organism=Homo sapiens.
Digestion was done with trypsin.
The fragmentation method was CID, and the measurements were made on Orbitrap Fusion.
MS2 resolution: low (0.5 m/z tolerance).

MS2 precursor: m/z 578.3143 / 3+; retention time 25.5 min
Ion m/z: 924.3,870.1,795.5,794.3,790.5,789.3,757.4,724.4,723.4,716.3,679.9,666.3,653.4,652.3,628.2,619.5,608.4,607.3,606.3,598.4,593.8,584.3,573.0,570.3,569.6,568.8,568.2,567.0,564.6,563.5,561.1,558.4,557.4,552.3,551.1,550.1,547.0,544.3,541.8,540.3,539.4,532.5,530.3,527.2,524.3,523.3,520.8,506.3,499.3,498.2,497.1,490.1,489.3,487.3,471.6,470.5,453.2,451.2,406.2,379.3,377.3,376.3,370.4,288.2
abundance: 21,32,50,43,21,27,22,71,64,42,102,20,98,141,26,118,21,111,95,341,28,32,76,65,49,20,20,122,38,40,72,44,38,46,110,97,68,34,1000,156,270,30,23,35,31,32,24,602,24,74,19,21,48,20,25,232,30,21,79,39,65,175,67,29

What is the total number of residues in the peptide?
11 residues in total.

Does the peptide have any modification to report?
Yes, modified as follows: a TMT 6/10/11-plex tag on the N-terminus and a TMT 6/10/11-plex tag on K11.

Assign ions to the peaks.
- y_2+, 539.4
- b_6++, 470.5
- y_1+, 376.3
- y_3+, 652.3
- y_4+, 723.4
- b_3-H2O+, 584.3
- b_2+, 487.3

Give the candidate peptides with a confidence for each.
(tmt)-QEDHAEAALYK(tmt) 0.99

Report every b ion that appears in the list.
b2 and b6.

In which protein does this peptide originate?
Mast/stem cell growth factor receptor Kit (KIT, P10721), residues 694 to 704.